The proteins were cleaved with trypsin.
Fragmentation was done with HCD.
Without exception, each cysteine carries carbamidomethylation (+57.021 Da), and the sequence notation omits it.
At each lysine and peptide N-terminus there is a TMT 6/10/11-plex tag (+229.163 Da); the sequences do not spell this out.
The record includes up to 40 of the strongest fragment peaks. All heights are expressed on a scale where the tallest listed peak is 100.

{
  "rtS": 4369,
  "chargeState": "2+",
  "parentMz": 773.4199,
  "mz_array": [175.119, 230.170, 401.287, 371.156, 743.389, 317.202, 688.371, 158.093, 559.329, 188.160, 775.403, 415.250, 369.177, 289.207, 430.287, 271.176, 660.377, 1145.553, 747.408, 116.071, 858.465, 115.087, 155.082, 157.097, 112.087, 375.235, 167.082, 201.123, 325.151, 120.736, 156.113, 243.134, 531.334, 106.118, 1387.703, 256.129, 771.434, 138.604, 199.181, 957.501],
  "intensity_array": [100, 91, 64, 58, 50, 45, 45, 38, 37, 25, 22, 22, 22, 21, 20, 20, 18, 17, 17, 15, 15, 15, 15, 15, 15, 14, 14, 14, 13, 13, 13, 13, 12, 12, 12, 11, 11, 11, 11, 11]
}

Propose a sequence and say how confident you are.
SLEESPSADLLR (0.99)

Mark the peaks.
112.087,immonium R-NH3
158.093,y1-NH3
175.119,y1
230.170,tag ion
243.134,int LE
256.129,int PSA
271.176,y2-NH3
289.207,a1
317.202,b1
371.156,int PSAD
401.287,y3
430.287,b2
531.334,a3
559.329,b3
660.377,a4
688.371,b4
747.408,a5
771.434,y7
775.403,b5
858.465,y8
1145.553,b9

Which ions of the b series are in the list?
b1, b2, b3, b4, b5 and b9.

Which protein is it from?
LD15904p (pzg, Q9VP57), residues 190 to 201.

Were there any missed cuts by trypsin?
None.